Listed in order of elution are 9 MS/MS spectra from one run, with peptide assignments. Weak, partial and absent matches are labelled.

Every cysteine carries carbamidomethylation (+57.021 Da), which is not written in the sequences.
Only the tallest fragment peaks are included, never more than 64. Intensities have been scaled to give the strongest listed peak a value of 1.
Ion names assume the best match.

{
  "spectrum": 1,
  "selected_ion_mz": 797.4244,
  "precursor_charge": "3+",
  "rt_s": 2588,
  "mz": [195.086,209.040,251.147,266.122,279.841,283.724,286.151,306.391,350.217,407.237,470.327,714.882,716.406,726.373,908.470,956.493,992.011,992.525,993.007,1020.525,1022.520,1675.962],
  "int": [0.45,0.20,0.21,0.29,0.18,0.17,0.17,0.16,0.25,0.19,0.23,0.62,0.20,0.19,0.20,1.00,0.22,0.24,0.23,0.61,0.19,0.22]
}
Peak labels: y15++ (714.882), y20++ (956.493), y21++ +A (992.011), y22++ +G (1020.525), y23+++ +H (726.373), b3 +VLH (350.217), b4 +G (407.237), internal-HG (195.086), internal-LH (251.147), internal-HGA (266.122)
Best candidate: VLHGAPIASDSRGEAAAAPGSLSVR selected as M+1
Est. probability: 60%
Competing matches: something else, 40%

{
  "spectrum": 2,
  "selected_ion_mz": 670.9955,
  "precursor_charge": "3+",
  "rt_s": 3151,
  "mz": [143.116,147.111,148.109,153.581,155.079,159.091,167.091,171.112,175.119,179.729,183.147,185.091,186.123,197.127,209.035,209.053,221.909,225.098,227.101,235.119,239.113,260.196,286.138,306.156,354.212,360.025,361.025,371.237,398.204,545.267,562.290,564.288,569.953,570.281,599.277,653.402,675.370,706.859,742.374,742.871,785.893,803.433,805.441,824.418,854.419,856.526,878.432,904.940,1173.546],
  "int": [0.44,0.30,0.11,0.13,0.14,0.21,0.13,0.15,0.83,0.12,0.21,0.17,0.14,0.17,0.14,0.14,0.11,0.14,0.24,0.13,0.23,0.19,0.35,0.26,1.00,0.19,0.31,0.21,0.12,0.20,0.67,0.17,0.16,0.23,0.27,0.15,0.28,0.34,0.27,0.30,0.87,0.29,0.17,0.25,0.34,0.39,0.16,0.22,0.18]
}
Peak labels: y1 +R (175.119), y6 (562.290), y7 +I (675.370), y8 +Q (803.433), y13++ (706.859), y14++ +A (742.374), y15++ +S (785.893), y16++ +H (854.419), y16+++ (569.953), y17++ +T (904.940), b6 (599.277), y6-NH3 (545.267), b2-H2O (185.091), b3-H2O (286.138), y14++ M+1 (742.871)
Best candidate: TTTHSAPFTLEQIGTGTAR plus a sodium ion in place of a proton (+21.982 Da), site not determined
Est. probability: 90%
Species: Nitrospira moscoviensis

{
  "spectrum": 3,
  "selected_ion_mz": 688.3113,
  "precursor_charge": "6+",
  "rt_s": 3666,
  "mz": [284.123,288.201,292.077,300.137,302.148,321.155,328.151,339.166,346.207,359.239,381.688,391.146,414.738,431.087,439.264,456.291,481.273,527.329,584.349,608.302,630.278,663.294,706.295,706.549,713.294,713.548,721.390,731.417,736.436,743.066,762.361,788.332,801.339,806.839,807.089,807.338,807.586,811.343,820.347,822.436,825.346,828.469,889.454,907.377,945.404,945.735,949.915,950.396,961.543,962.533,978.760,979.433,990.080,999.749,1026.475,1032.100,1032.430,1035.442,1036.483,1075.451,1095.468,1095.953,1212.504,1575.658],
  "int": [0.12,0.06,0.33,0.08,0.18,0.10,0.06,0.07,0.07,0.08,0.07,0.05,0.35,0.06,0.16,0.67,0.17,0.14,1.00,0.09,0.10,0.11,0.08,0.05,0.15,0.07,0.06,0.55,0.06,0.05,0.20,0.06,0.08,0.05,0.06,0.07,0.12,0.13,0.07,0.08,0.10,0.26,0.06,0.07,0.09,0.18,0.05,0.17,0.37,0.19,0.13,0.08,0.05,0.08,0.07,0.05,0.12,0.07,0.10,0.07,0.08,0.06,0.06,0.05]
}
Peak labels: y2 +LR (288.201), y3 +A (359.239), y4 +P (456.291), y5 +A (527.329), y6 +G (584.349), y7 +F (731.417), y8 +P (828.469), y8++ (414.738), b2 +MC (292.077), b3 +V (391.146), b13++ (825.346), b20++ (1212.504), b23+++ +HCQ (950.396), b26+++ +FLD (1075.451), y4-NH3 (439.264), internal-PDA (284.123), internal-PFG (302.148)
Best candidate: MCVSCEHFRPHAHPDAEQPHHCQFLDAPFGAPALR selected as M+2
Est. probability: 85%
Competing matches: something else, 15%
Mods: only the fixed ones
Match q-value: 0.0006
Species: Nitrospira moscoviensis

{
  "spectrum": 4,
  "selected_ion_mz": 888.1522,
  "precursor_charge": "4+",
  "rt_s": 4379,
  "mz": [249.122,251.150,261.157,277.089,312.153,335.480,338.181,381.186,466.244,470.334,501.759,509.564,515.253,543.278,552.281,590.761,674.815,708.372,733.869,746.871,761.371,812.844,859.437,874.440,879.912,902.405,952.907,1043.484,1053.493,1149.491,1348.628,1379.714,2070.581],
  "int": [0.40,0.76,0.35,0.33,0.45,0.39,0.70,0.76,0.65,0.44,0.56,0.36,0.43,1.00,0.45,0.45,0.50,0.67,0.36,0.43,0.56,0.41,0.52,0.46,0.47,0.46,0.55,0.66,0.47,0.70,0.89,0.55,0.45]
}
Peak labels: y6 (708.372), y9 +YGD (1043.484), y12 +PAH (1348.628), y12++ (674.815), y14++ +EM(+15.99) (812.844), y20++ (1149.491), b2 +LH (251.150), b3 +S (338.181), b7 (761.371), b7++ (381.186), b8 +L (874.440), b9++ +G (466.244), b10++ +A (501.759), b11++ +T (552.281), b11-H2O++ (543.278), internal-TF (249.122)
Best candidate: LHSSHAQLGATFEEATGWEM(+15.99)PAHYGDVAAEYR selected as M+2
Est. probability: 80%
Competing matches: LHSSHAQLGATFEEATGW(+15.99)EMPAHYGDVAAEYR selected as M+2, 10%
The site of the modification is ambiguous.
Species: Nitrospira moscoviensis

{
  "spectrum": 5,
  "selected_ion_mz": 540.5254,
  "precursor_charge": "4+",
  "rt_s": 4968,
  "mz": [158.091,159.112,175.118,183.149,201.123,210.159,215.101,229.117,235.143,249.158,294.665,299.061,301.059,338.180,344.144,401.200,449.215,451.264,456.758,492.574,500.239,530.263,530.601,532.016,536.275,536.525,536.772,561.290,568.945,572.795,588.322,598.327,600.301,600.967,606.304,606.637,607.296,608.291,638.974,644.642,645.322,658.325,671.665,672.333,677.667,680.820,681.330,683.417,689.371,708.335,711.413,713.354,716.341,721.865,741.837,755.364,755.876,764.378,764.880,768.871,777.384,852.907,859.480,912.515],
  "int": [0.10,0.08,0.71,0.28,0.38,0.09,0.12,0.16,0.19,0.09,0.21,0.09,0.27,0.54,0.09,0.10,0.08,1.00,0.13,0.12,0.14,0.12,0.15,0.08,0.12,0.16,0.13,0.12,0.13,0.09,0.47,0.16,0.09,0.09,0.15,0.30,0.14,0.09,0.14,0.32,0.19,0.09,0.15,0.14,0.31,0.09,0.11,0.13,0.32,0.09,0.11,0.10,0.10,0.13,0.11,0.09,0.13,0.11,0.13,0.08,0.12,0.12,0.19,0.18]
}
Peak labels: -
Best candidate: no reliable match

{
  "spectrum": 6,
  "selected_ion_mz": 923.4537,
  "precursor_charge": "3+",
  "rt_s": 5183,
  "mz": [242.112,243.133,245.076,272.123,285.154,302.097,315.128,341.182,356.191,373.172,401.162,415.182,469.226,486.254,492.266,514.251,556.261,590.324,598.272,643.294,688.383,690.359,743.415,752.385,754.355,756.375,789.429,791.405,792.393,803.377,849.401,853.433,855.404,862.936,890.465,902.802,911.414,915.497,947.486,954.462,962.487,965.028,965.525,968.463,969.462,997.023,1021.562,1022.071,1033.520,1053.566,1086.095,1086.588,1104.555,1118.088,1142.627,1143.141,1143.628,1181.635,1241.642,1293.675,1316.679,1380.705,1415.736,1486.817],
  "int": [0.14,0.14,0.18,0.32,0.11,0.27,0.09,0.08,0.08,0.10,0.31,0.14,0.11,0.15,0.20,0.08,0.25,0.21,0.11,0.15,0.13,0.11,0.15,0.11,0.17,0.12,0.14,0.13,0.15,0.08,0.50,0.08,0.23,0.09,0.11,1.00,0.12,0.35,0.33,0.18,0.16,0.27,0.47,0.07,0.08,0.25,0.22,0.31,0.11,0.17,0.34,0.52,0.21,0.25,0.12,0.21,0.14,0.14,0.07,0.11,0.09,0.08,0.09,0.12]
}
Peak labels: y4 (556.261), y6 +PV (752.385), y7 +T (853.433), y8 +D (968.463), y12 (1380.705), b3 +GLN (285.154), b4 +A (356.191), y4-CH4SO (492.266), y6-CH4SO (688.383), y7-CH4SO (789.429), y8 M+1 (969.462)
Best candidate: GLNAEVTGCSGQLVDLALDTPVPHM(+15.99)R selected as M+2
Est. probability: 85%
Competing matches: something else, 15%
Mods: oxidation on M25
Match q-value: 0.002
Species: Nitrospira moscoviensis

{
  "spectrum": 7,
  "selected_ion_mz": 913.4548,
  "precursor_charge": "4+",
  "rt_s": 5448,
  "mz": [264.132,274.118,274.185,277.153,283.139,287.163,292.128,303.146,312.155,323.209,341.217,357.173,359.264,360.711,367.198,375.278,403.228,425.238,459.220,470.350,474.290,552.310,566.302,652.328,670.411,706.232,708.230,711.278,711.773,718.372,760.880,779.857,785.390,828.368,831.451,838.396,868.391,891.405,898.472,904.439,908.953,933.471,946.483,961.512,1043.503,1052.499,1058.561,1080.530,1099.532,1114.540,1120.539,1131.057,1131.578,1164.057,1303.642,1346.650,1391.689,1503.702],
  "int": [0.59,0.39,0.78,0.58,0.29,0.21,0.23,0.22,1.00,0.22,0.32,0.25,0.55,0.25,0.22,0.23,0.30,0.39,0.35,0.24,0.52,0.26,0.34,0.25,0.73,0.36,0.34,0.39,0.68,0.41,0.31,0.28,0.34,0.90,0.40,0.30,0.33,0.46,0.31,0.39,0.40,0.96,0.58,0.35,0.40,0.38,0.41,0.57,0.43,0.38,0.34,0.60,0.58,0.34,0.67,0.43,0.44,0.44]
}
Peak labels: y2 +VR (274.185), y3 +E (403.228), y6 +TVD (718.372), y7 +L (831.451), y8 +D (946.483), y10 +GK (1131.578), y10++ (566.302), y12 +GN(+0.98) (1303.642), y12++ (652.328), b2 +QY (292.128), b2-H2O (274.118), a2 (264.132)
Best candidate: QYWELLERPNVHYFGNVSIGN(+0.98)GKDLTVDEVR selected as M+2
Est. probability: 90%
Mods: deamidation on N21
Species: Nitrospira moscoviensis

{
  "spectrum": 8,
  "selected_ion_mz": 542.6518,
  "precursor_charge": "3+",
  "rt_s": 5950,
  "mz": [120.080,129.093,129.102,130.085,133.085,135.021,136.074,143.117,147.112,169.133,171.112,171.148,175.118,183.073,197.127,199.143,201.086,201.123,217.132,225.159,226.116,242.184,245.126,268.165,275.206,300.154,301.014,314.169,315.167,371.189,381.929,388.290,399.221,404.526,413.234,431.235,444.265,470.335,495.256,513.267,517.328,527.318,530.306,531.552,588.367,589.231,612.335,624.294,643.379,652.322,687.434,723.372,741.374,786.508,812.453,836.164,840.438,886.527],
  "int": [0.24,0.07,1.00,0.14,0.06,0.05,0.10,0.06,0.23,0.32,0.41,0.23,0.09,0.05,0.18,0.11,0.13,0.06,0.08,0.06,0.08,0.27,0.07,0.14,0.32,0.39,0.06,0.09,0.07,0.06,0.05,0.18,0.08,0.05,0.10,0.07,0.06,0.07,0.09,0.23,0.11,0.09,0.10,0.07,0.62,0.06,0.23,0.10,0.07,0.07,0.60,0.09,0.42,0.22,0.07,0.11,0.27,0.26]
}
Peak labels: y1 +K (147.112), y2 +K (275.206), y3 +L (388.290), y4 +E (517.328), y5 +A (588.367), y6 +V (687.434), y7 +V (786.508), b5 (513.267), b6 +V (612.335), b7 +E (741.374), b7++ (371.189), b8 +V (840.438), y1-H2O (129.102), y1-NH3 (130.085), b5-H2O (495.256), b7-H2O (723.372), a2 (171.112), internal-VV-CO (171.148), internal-VV (199.143), internal-AE (201.086), internal-LK (242.184), internal-AVE (300.154), internal-AEL (314.169), internal-AVEV (399.221), internal-VAEL (413.234)
Best candidate: (+27.99)-GIDKAVEVVVAELKK
Est. probability: 40%
Competing matches: something else, 60%

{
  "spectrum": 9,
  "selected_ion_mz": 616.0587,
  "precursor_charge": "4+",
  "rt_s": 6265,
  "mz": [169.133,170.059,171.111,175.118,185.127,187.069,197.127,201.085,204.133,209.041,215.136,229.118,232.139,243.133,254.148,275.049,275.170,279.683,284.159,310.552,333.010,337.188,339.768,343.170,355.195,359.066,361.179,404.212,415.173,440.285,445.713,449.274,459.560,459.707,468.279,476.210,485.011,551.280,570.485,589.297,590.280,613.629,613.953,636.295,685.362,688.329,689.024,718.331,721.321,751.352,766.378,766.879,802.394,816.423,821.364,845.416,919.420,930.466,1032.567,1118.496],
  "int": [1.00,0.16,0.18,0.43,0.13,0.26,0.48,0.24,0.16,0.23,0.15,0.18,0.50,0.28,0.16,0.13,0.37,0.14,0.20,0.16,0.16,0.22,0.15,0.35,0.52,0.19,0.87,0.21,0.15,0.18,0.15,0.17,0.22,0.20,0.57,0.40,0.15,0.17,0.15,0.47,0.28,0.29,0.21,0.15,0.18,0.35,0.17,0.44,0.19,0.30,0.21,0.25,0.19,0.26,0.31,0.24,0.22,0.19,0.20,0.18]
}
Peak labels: y1 +R (175.118), y2 +G (232.139), y3 +E (361.179), y4 +D (476.210), y5 +L (589.297), y6 +E (718.331), y8 +VI (930.466), y12++ (721.321), y14++ +VT (821.364), y16++ +PV (919.420), b3 +GVP (254.148), y3-H2O (343.170), internal-PVS (284.159), internal-PVSA (355.195), internal-PVSAL (468.279)
Best candidate: GVPVSALPVVTTWADVIELDEGR and a calcium ion in place of two protons (+37.947 Da), position not fixed by the fragments
Est. probability: 40%
Competing matches: something else, 60%

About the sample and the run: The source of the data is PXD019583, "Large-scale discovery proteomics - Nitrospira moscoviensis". The sample material stems from Nitrospira moscoviensis. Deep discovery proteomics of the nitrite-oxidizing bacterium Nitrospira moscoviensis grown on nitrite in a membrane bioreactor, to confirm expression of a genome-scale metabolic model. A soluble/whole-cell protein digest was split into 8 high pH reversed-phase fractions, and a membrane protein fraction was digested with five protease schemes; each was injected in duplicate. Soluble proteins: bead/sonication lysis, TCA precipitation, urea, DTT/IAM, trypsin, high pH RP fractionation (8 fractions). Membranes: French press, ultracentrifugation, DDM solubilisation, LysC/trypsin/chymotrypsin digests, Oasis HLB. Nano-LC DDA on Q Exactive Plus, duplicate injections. Recorded for this sample: run type: fraction series; strain: M-1; genome: NZ_CP011801.1; material: cells; medium: NOB mineral salts medium with nitrite; setting: membrane bioreactor, steady state; extract: soluble protein fraction, high pH reversed-phase fractionated; fraction: high pH fraction 6. Enzymatic digestion was performed using trypsin.